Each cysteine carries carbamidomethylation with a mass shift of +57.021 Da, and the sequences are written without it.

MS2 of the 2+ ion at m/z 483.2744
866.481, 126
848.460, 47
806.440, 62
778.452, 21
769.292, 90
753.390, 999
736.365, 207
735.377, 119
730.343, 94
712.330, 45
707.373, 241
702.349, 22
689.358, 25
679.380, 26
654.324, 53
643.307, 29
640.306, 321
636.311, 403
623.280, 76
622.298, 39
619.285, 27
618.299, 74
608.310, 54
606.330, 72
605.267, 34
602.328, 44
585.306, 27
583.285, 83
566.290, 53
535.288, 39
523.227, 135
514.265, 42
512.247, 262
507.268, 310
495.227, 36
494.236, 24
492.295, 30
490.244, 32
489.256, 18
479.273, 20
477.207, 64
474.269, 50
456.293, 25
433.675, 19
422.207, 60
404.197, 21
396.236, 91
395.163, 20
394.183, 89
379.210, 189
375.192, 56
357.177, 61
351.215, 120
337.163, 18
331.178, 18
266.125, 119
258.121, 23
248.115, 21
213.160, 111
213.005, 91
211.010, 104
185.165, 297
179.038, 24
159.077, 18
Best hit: VILGAHQEV
Confidence in the match: 99%
Precursor error: +0.1 ppm
Intensity explained: 54%
Cleavages seen: 7 of 8
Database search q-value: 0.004
Measured neutral mass: 964.534 Da
Specificity: one end was not made by the enzyme
Marked peaks:
753.390: y7
640.306: y6
185.165: a2
512.247: y4
736.365: y7-NH3
379.210: internal-LGAH
866.481: y8
266.125: internal-HQ
735.377: y7-H2O
213.160: b2
394.183: internal-GAHQ
583.285: y5
623.280: y6-NH3
357.177: y3-H2O
375.192: y3
474.269: p-H2O^2+
848.460: b8
622.298: y6-H2O
494.236: y4-H2O
248.115: y4-NH3^2+
337.163: internal-AHQ

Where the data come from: The sample was taken from Homo sapiens. The sample: material: synovial tissue biopsy; clinical group: rheumatoid arthritis, lymphoid pathotype; treatment: none (treatment-naive); extract: total proteome. Digestion protease: trypsin. Instrument = Q Exactive.